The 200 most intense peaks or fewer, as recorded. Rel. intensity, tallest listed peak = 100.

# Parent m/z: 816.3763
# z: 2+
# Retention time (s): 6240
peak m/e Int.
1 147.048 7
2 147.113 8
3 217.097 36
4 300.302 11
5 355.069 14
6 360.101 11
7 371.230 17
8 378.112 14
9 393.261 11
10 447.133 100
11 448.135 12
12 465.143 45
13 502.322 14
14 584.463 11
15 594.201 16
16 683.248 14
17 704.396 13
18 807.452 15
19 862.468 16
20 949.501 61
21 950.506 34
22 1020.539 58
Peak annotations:
- y1, 147.113
- y4, 502.322
- y6, 704.396
- y8, 862.468
- y9, 949.501
- y10, 1020.539
- b3, 378.112
- b4, 465.143
- b6, 683.248
- y3-H2O, 371.230
- b3-H2O, 360.101
- b4-H2O, 447.133
- b5-H2O, 594.201
- b4-H2O isotope, 448.135
- y9 isotope, 950.506
Suggested sequence: C(pyrocam)SFSFASGTAMLELK
Probability correct: 0.70
Precursor neutral mass: 1630.738 Da

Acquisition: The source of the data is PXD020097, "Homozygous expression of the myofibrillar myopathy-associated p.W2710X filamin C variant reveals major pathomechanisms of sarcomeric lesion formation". Sample source (organism): Mus musculus. Experimental condition: material: soleus muscle fiber sarcoplasm, laser-microdissected; extract: tryptic digest. Digestion: trypsin. The instrument was Q Exactive.